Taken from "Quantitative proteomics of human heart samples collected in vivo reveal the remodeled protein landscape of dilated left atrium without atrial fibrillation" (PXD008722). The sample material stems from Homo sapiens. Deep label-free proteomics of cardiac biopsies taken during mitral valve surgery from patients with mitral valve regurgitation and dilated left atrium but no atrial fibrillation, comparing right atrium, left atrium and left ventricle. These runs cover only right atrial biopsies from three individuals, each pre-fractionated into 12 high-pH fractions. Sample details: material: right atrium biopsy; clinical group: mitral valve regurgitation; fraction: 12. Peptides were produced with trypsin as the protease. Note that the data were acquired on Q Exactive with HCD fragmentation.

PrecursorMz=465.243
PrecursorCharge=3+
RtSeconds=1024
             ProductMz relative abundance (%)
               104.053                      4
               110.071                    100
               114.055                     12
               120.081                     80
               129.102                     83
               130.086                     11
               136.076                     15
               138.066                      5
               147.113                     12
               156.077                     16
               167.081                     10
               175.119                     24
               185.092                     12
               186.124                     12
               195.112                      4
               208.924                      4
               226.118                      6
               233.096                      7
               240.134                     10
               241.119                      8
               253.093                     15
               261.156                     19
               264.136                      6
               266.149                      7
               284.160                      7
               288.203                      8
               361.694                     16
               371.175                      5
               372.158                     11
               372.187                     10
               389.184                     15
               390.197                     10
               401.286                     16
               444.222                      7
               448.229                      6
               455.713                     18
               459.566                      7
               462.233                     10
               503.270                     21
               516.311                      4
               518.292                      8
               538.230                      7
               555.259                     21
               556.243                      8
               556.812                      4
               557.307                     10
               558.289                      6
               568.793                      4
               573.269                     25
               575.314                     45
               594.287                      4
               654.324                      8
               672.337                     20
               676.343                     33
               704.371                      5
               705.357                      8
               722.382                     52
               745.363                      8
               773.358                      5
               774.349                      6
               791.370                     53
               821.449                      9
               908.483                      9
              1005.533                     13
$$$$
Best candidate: KEMPSVFGKENK 99%
Stretches of unproven order: K1-E2
Assignments:
m/z 129.102: y1-H2O
m/z 120.081: F immonium
m/z 722.382: y6
m/z 575.314: y5
m/z 573.269: b5
m/z 555.259: b5-H2O
m/z 503.270: y9++
m/z 672.337: b6
m/z 261.156: y2
m/z 361.694: y6++
m/z 389.184: b3
m/z 1005.533: y9
m/z 185.092: PS internal
m/z 147.113: y1
m/z 186.124: GK internal
m/z 130.086: y1-NH3
m/z 372.158: b3-NH3
m/z 372.187: y3-H2O
m/z 240.134: b2-H2O
m/z 390.197: y3
m/z 462.233: FGKE internal
m/z 167.081: PS-H2O internal
m/z 557.307: y5-H2O
m/z 908.483: y8
m/z 821.449: y7
m/z 518.292: y4
m/z 241.119: b2-NH3
m/z 556.243: b5-NH3
m/z 705.357: y6-NH3
m/z 654.324: b6-H2O
m/z 266.149: PSV-H2O internal
m/z 459.566: parent-NH3+++
m/z 284.160: PSV internal
m/z 558.289: y5-NH3
m/z 704.371: y6-H2O
m/z 371.175: b3-H2O
m/z 104.053: M immonium
m/z 568.793: y10++